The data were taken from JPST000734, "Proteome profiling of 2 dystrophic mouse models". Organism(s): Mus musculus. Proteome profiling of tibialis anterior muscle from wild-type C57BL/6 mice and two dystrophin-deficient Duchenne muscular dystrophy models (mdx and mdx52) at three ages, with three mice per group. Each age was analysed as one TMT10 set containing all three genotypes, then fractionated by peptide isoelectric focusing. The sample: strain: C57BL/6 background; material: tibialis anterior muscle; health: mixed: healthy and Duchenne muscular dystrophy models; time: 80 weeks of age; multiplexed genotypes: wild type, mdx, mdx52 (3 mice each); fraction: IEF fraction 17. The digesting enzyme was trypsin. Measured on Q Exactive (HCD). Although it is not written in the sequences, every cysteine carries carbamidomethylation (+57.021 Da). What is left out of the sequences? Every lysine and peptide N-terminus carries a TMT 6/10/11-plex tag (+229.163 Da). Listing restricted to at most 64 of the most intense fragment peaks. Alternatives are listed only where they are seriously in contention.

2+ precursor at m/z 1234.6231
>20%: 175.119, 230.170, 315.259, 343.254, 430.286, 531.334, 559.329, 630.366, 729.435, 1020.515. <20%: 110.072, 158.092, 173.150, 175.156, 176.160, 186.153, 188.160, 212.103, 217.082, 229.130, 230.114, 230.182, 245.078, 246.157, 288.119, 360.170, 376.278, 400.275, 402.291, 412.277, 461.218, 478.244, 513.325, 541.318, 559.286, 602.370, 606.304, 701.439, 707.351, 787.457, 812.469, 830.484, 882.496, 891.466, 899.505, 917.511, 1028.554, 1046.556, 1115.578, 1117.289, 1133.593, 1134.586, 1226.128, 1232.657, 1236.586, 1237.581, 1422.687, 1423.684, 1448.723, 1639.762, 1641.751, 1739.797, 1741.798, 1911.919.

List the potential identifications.
LSEAVTSESVTDEAITQTMAR
Estimated confidence: 99%

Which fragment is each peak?
175.119 y1 | 246.157 y2 | 478.244 y4 | 606.304 y5 | 707.351 y6 | 891.466 y8 | 1020.515 y9 | 1236.586 y11 | 1422.687 y13 | 1739.797 y16 | 343.254 b1 | 430.286 b2 | 559.329 b3 | 630.366 b4 | 729.435 b5 | 830.484 b6 | 917.511 b7 | 1046.556 b8 | 1133.593 b9 | 1232.657 b10 | 1448.723 b12 | 158.092 y1-NH3 | 229.130 y2-NH3 | 360.170 y3-NH3 | 461.218 y4-NH3 | 412.277 b2-H2O | 541.318 b3-H2O | 812.469 b6-H2O | 899.505 b7-H2O | 1028.554 b8-H2O | 1115.578 b9-H2O | 315.259 a1 | 402.291 a2 | 531.334 a3 | 602.370 a4 | 701.439 a5 | 212.103 internal-TQ-H2O | 217.082 internal-SE | 230.114 internal-TQ | 245.078 internal-DE | 288.119 internal-SEA | 230.170 tag ion | 1237.581 y11 M+1 | 1423.684 y13 M+1

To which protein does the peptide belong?
Threonine synthase-like 2 (Thnsl2, Q80W22), residues 360 to 380.

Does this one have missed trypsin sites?
No.

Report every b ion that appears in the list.
b1, b2, b3, b4, b5, b6, b7, b8, b9, b10 and b12.